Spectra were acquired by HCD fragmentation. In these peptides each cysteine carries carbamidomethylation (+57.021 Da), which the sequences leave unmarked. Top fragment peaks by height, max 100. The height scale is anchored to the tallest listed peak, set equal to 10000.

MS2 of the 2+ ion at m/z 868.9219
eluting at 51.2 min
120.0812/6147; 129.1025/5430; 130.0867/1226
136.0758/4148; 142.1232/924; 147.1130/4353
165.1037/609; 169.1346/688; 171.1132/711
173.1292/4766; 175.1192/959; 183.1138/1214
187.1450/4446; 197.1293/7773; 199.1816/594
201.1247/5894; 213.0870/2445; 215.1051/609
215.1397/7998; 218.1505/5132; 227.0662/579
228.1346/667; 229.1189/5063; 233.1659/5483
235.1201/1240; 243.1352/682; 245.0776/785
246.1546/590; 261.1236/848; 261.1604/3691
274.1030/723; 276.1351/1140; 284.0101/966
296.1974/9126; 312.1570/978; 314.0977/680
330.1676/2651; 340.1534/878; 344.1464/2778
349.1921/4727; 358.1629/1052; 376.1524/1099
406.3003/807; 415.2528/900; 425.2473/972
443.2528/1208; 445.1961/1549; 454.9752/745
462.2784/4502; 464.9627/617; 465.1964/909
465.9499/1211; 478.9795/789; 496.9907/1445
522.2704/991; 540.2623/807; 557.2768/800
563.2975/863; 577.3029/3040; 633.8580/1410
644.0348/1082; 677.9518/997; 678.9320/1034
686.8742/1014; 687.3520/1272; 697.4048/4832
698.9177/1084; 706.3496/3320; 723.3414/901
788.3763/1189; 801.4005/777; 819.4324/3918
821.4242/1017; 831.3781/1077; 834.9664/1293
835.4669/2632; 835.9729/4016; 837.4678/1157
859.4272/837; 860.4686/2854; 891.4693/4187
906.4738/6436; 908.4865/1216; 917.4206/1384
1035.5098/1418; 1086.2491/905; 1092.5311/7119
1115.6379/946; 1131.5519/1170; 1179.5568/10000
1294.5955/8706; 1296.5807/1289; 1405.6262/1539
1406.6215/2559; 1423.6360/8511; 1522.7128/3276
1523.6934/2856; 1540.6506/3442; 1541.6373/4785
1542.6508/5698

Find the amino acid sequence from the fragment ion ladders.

In neutral form, the 2+ precursor at m/z 868.9219 has a mass of 1735.829 Da.

y ions read from the C-terminal end; the starting point is water plus a proton (19.018):
y1 147.1130: +128.0952 = K
y2 218.1505: +71.0375 = A
y3 349.1921: +131.0416 = M
y4 462.2784: +113.0863 = L/I
y5 577.3029: +115.0245 = D
y6 706.3496: +129.0467 = E
y7 819.4324: +113.0828 = L/I
y8 906.4738: +87.0414 = S
y9 1035.5098: +129.0360 = E
y10 1092.5311: +57.0213 = G
y11 1179.5568: +87.0257 = S
y12 1294.5955: +115.0387 = D
y13 1423.6360: +129.0405 = E
y14 1522.7128: +99.0768 = V
Interval from the last y ion to the full peptide (MH+): 214.12 = possibly L/I + T (order not shown)

b series, read from the N-terminus, starting from a proton (1.007):
b2 215.1397: +214.1324 = possibly L/I + T (order not shown)
b4 443.2528: +228.1131 = possibly D + L/I, or E + V, or M + P (order not shown)
b? 831.3781: +388.1253 = a stretch that the mass alone does not identify

Sequence with mass gaps: (214.1324 Da)VEDSGESLEDLMAK. Any L could be I.

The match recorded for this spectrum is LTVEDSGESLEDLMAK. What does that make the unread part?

214.1324: LT, 214.132 by calculation
Its calculated mass is 1735.819 Da, and the precursor gives 1735.829.

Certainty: 99%
Peak annotations: 1179.5568 -> y11, 296.1974 -> b3-H2O, 1294.5955 -> y12, 1423.6360 -> y13, 215.1397 -> b2, 197.1293 -> b2-H2O, 1092.5311 -> y10, 906.4738 -> y8, 201.1247 -> y2-NH3, 129.1025 -> y1-H2O, 218.1505 -> y2, 229.1189 -> internal-VE, 349.1921 -> y3, 462.2784 -> y4, 187.1450 -> a2, 147.1130 -> y1, 819.4324 -> y7, 706.3496 -> y6, 1522.7128 -> y14, 577.3029 -> y5, 344.1464 -> internal-VED, 330.1676 -> internal-TVE, 1406.6215 -> y13-NH3, 445.1961 -> internal-TVED, 1405.6262 -> y13-H2O, 1035.5098 -> y9, 130.0867 -> y1-NH3, 443.2528 -> b4, 831.3781 -> b8, 358.1629 -> internal-LED, 312.1570 -> internal-TVE-H2O, 425.2473 -> b4-H2O, 340.1534 -> internal-LED-H2O, 540.2623 -> b5-H2O, 245.0776 -> internal-ED, 274.1030 -> internal-SGE, 243.1352 -> internal-LE, 227.0662 -> internal-ED-H2O